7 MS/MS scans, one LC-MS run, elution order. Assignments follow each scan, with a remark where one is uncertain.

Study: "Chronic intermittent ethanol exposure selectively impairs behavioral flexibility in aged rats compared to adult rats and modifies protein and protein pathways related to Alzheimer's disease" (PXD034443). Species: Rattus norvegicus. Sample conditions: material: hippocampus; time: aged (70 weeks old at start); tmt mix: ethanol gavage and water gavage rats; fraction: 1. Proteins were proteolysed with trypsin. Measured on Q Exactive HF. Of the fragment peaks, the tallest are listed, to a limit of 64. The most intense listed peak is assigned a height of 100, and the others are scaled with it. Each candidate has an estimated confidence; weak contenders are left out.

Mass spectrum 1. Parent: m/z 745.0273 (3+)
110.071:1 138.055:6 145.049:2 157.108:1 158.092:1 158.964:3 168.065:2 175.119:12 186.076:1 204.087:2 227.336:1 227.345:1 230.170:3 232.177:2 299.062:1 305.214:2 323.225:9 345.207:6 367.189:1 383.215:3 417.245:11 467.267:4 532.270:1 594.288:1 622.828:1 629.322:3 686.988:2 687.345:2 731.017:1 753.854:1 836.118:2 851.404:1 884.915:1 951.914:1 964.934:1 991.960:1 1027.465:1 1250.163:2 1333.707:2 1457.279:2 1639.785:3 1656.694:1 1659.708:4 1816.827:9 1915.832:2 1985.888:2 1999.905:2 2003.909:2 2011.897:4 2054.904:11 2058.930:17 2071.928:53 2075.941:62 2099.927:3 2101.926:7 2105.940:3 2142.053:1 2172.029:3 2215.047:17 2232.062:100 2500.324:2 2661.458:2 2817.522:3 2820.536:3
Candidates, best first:
- [+304.2071]-C[+57.0215]EHEEEK[+304.2071]EDLER, carrying a sodium ion in place of a proton (+21.982 Da) at an undetermined site (prob. 0.40)
- something else (prob. 0.60)
Fragment ions: y1 175.12, y3 417.25, y4 532.27, y7 2+ 622.83, y8 2+ 687.35, y10 1639.79, y11 2+ 884.92, b2 594.29, b8 2+ 851.40, b9 1816.83, y1-H2O 157.11, y1-NH3 158.09, immonium H 110.07, intact tag 305.21

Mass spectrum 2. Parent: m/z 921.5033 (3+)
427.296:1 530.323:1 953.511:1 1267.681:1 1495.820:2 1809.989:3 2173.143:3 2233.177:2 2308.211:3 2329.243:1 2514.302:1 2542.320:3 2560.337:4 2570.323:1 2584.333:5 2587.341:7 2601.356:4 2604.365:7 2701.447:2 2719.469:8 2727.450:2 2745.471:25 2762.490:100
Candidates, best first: none found

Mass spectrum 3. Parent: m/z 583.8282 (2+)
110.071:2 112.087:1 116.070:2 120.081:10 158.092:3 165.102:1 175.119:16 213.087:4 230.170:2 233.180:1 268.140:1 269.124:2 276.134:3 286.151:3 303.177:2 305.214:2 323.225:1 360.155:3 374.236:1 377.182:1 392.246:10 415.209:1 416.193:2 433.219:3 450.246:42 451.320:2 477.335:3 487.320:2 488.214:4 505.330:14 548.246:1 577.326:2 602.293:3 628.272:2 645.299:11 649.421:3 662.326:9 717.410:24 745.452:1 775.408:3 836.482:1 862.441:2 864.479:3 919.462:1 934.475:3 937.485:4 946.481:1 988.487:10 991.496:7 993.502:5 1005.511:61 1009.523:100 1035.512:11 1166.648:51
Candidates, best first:
- [+304.2071]-SIPDFQR (prob. 0.99)
Elemental formula: C46[13C]7H84N12[15N]2O15 | Precursor mass error: +0.2 ppm
Fragment ions: y1 175.12, y2 303.18, y3 450.25, y5 662.33, y6 775.41, b1 392.25, b2 505.33, b4 717.41, b5 864.48, y1-NH3 158.09, y2-NH3 286.15, y3-NH3 433.22, y4-NH3 548.25, y5-NH3 645.30, b2-H2O 487.32, a2 477.34, a5 836.48, prec 1166.65, internal-PDF 360.16, internal-PDFQ 488.21, immonium R-NH3 112.09, immonium F 120.08, intact tag 305.21

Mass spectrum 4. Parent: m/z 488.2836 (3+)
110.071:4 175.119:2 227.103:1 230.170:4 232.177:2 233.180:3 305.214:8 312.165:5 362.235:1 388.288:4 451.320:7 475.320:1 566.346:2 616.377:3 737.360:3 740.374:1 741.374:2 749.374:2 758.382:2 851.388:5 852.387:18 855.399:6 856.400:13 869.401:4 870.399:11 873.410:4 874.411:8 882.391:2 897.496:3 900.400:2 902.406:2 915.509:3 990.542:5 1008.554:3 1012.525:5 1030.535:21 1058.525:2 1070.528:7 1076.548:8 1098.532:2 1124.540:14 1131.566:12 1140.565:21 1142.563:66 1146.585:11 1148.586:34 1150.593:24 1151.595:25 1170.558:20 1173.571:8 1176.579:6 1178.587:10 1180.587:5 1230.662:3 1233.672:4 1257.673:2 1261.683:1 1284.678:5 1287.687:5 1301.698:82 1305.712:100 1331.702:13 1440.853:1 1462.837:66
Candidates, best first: not identified

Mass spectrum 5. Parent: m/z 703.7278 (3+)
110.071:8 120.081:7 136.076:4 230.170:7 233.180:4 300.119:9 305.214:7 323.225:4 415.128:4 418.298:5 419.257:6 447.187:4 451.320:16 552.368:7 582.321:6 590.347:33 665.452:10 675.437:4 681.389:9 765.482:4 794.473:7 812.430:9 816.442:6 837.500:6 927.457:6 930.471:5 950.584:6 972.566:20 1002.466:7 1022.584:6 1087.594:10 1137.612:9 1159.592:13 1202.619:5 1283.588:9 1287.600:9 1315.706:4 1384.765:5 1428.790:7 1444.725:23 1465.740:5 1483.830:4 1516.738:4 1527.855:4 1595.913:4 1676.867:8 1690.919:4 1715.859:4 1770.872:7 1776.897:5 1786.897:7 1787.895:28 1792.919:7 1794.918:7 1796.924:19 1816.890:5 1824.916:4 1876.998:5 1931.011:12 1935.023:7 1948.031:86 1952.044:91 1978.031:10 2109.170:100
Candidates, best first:
- [+304.2071]-NYVLIDDIGDITK[+304.2071] plus a sodium ion in place of a proton (+21.982 Da), site not determined (prob. 0.90)
Fragment ions: y1 451.32, y2 552.37, y3 665.45, y5 837.50, y6 950.58, y7 1087.59, y8 1202.62, y9 1315.71, y10 1428.79, y11 1527.86, y12 1690.92, b1 419.26, b2 582.32, b3 681.39, b4 794.47, b6 1022.58, b7 1159.59, b10 1444.73, prec 2109.17, immonium Y 136.08, intact tag 305.21

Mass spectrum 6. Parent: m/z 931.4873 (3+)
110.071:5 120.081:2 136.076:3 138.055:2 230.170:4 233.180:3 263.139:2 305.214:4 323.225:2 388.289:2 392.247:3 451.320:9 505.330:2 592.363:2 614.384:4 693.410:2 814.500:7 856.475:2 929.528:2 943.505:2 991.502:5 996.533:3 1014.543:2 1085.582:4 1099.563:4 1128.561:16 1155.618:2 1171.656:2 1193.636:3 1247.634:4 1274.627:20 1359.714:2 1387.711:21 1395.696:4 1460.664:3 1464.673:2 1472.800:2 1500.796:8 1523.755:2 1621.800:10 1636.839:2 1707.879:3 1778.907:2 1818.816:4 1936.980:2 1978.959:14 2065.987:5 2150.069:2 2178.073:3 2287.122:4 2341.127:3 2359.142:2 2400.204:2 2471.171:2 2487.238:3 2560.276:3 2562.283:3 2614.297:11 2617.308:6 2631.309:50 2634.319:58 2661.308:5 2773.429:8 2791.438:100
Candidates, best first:
- [+304.2071]-SLSTYSAAALQSDLEDSLYK[+304.2071] and a sodium ion in place of a proton (+21.982 Da), position not fixed by the fragments (prob. 0.90)
Fragment ions: y1 451.32, y2 614.38, y4 814.50, y5 929.53, y7 1171.66, y9 1395.70, y10 1523.76, y11 1636.84, y12 1707.88, y13 1778.91, y15 1936.98, b1 392.25, b2 505.33, b3 592.36, b4 693.41, b5 856.48, b6 943.51, b7 1014.54, b8 1085.58, b13 1621.80, b16 1978.96, b17 2065.99, b7-H2O 996.53, immonium Y 136.08, intact tag 305.21

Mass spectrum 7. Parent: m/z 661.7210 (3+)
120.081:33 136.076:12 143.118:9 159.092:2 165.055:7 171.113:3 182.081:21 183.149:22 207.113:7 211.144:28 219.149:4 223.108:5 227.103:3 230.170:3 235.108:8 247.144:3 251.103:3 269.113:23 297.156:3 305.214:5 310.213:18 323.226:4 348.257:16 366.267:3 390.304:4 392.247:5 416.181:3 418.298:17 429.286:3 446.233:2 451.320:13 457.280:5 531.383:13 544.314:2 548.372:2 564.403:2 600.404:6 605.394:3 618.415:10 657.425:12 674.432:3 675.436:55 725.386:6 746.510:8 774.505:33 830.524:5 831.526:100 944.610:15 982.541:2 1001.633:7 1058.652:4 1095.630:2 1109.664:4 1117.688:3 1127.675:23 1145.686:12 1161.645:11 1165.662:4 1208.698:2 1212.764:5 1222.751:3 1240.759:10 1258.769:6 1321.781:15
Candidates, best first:
- [+304.2071]-LLSGVGIGGSIPIVFSY (prob. 0.99)
Elemental formula: C88[13C]7H152N18[15N]2O25 | Precursor mass error: -0.1 ppm
Fragment ions: y1 182.08, y2 269.11, y3 416.18, y6 725.39, b1 418.30, b2 531.38, b3 618.42, b4 675.44, b5 774.51, b6 831.53, b7 944.61, b8 1001.63, b9 1058.65, b10 1145.69, b11 1258.77, y2-H2O 251.10, b3-H2O 600.40, b4-H2O 657.43, b10-H2O 1127.68, b11-H2O 1240.76, a1 390.30, a5 746.51, a10 1117.69, internal-GI-CO 143.12, internal-GI 171.11, internal-IP-CO 183.15, internal-FS-CO 207.11, internal-IP 211.14, internal-VF-CO 219.15, internal-FS 235.11, internal-VF 247.14, internal-PIV 310.21, internal-PIVF 457.28, internal-PIVFS 544.31, immonium F 120.08, immonium Y 136.08, intact tag 305.21